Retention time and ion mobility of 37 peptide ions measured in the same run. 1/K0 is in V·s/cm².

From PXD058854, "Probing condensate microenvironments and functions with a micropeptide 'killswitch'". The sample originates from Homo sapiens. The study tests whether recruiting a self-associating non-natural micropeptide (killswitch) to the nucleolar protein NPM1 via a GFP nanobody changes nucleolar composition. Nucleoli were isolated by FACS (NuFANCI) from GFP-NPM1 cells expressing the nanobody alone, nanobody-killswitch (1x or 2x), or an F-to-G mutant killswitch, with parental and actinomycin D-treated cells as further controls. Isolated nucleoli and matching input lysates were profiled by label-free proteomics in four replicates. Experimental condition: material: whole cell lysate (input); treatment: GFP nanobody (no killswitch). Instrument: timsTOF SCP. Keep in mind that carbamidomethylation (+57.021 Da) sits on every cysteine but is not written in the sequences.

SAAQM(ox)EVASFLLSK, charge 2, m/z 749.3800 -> 1/K0 1.002, RT 43.4 min
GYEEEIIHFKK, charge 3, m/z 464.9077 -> 1/K0 0.718, RT 28.1 min
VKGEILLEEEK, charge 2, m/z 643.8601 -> 1/K0 0.967, RT 24.1 min
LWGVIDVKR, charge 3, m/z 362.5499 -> 1/K0 0.689, RT 34.3 min
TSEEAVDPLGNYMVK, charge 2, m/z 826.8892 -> 1/K0 1.052, RT 38.9 min
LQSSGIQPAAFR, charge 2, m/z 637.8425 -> 1/K0 0.949, RT 30.4 min
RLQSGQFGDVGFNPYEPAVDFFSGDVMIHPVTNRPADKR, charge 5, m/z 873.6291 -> 1/K0 1.044, RT 52.4 min
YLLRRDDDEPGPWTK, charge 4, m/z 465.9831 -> 1/K0 0.788, RT 26.9 min
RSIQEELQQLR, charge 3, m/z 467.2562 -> 1/K0 0.778, RT 32.4 min
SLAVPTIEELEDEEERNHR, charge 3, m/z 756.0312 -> 1/K0 0.962, RT 40.8 min
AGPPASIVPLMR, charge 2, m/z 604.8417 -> 1/K0 0.901, RT 41.4 min
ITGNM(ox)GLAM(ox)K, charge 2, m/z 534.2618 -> 1/K0 0.845, RT 26.7 min
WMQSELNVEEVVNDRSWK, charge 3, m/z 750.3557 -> 1/K0 0.973, RT 44.2 min
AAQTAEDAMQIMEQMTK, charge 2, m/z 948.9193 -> 1/K0 1.125, RT 48.7 min
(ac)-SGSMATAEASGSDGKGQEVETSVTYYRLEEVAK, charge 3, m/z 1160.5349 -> 1/K0 1.208, RT 38.2 min
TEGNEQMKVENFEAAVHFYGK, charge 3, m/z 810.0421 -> 1/K0 1.036, RT 38.8 min
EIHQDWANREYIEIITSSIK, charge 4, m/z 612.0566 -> 1/K0 0.846, RT 47.8 min
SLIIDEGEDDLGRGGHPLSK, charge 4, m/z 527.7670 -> 1/K0 0.833, RT 31.9 min
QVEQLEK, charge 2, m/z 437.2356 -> 1/K0 0.793, RT 12.6 min
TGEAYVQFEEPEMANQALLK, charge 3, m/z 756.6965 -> 1/K0 0.988, RT 44.4 min
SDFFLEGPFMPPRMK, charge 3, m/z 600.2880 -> 1/K0 0.789, RT 50.5 min
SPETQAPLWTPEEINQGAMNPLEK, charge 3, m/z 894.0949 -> 1/K0 0.991, RT 48.1 min
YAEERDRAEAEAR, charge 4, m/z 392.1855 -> 1/K0 0.748, RT 11.2 min
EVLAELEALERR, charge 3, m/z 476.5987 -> 1/K0 0.782, RT 41.6 min
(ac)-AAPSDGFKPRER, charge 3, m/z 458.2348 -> 1/K0 0.775, RT 16.5 min
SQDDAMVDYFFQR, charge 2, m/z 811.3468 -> 1/K0 1.049, RT 47.0 min
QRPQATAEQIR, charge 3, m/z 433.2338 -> 1/K0 0.803, RT 12.4 min
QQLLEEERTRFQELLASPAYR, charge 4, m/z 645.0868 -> 1/K0 0.891, RT 45.8 min
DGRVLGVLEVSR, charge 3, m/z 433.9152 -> 1/K0 0.748, RT 35.4 min
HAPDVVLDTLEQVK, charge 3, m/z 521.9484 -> 1/K0 0.836, RT 40.8 min
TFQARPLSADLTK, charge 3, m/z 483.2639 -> 1/K0 0.756, RT 28.0 min
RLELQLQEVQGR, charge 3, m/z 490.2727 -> 1/K0 0.782, RT 30.5 min
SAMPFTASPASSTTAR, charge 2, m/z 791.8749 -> 1/K0 1.016, RT 28.6 min
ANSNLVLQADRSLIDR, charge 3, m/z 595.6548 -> 1/K0 0.854, RT 36.6 min
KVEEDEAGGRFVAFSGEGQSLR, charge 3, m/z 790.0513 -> 1/K0 0.922, RT 30.1 min
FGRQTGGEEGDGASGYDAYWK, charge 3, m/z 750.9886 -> 1/K0 0.887, RT 28.2 min
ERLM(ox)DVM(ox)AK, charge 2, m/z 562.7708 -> 1/K0 0.881, RT 25.2 min